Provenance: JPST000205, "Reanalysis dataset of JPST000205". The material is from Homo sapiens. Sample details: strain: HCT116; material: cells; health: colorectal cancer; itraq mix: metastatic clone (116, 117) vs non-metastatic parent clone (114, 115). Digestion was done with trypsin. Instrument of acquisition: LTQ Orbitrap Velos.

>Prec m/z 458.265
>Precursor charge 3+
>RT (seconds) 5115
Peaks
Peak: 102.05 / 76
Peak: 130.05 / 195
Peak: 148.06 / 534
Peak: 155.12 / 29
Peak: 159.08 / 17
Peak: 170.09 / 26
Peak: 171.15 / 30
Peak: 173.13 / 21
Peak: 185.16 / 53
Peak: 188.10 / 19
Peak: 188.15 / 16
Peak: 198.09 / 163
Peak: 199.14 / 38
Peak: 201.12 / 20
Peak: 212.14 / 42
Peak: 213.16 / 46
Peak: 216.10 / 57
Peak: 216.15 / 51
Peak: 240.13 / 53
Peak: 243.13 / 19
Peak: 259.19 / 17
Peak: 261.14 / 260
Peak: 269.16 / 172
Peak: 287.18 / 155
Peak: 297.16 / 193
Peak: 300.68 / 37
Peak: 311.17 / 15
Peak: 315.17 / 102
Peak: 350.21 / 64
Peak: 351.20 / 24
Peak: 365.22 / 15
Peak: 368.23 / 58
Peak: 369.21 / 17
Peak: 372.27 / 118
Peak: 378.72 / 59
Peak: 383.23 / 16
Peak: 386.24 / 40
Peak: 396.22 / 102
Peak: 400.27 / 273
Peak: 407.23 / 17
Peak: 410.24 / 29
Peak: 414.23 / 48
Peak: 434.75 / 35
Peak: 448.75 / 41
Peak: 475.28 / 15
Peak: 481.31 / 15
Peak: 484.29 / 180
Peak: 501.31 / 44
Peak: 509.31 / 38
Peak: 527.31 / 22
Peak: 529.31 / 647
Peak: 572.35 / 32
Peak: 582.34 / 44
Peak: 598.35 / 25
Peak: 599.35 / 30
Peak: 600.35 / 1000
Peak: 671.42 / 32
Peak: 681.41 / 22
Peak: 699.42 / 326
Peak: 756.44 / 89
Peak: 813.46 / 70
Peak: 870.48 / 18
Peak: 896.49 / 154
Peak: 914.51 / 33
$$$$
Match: (itraq4)-AALEAVGGTVVLE - 99%
PTMs: an iTRAQ 4-plex tag on the N-terminus; Molecular formula: C58[13C]3H105N14[15N]O20; Calculated monoisotopic mass: 1371.7731 Da; Intensity explained: 77%; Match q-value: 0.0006; From protein: Large ribosomal subunit protein bL12m (MRPL12, P52815); Order not shown by the fragments: none
Marked peaks: 148.06 [y1 +E], 261.14 [y2 +L], 216.15 [b1 +(itraq4)-A], 287.18 [b2 +A], 400.27 [b3 +L], 529.31 [b4 +E], 600.35 [b5 +A], 699.42 [b6 +V], 756.44 [b7 +G], 813.46 [b8 +G], 914.51 [b9 +T], 130.05 [y1-H2O], 243.13 [y2-H2O], 599.35 [y6-H2O], 582.34 [b5-H2O], 681.41 [b6-H2O], 896.49 [b9-H2O], 188.15 [a1], 259.19 [a2], 372.27 [a3], 501.31 [a4], 572.35 [a5], 671.42 [a6], 159.08 [internal GT], 171.15 [internal VV-CO], 173.13 [internal TV-CO], 185.16 [internal VL-CO], 198.09 [internal GGT-H2O], 199.14 [internal VV], 201.12 [internal TV], 213.16 [internal VL], 216.10 [internal GGT], 315.17 [internal VGGT], 102.05 [imm. E]